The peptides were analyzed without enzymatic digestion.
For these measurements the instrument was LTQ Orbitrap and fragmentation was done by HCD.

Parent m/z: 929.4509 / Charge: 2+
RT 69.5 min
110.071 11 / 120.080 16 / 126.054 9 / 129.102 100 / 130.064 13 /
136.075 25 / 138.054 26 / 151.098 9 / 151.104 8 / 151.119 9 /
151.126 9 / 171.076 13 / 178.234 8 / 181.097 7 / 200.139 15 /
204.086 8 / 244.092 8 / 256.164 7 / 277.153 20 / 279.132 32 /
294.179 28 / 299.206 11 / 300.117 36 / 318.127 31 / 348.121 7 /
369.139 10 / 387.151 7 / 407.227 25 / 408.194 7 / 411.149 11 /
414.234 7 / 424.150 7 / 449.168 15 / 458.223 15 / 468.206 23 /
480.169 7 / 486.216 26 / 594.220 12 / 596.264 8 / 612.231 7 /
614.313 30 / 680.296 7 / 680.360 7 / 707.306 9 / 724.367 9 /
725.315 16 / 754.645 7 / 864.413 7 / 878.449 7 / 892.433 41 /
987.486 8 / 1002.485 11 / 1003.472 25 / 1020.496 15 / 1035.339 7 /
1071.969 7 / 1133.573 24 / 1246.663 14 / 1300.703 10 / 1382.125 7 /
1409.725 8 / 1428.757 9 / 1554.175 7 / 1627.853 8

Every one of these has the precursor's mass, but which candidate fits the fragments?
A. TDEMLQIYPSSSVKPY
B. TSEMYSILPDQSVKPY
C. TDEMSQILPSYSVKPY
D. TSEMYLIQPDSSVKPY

The answer is TSEMYLIQPDSSVKPY, option D.

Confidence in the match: 99%
Peaks accounted for: Imm-Y = 136.08, b2-H2O = 171.08, y2 = 279.13, b3-H2O = 300.12, b3 = 318.13, internal-SEM = 348.12, internal-PDSS = 387.15, y3 = 407.23, internal-MYL = 408.19, internal-EMY = 424.15, b4 = 449.17, internal-PDSSV = 486.22, b5-H2O = 594.22, b5 = 612.23, internal-PDSSVK = 614.31, y6 = 680.36, b6-H2O = 707.31, b6 = 725.32, y8 = 892.43, y9-H2O = 1002.49, y9-NH3 = 1003.47, y9 = 1020.50, y10 = 1133.57, y11 = 1246.66, y12 = 1409.73